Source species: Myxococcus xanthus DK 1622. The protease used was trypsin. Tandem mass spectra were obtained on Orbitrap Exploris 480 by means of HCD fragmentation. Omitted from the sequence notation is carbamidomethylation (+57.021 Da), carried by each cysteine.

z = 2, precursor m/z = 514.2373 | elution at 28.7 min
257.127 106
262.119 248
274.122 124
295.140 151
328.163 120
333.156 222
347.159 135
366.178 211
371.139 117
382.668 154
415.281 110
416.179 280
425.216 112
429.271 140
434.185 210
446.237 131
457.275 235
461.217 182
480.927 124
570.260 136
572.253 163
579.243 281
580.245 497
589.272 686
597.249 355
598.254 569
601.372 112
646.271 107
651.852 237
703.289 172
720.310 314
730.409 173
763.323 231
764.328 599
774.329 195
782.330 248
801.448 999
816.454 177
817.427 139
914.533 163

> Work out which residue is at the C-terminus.
It is phenylalanine (F).

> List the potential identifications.
#1 FNAQQMAAF (95%)

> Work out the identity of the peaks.
b(5)+ at 589.272 | b(6)+ at 720.310 | b(2)+ at 262.119 | b(3)+ at 333.156 | b(7)-NH3+ at 774.329 | b(4)+ at 461.217 | b(6)-NH3+ at 703.289 | b(5)-NH3+ at 572.253 | internal MAA at 274.122 | internal AQQ at 328.163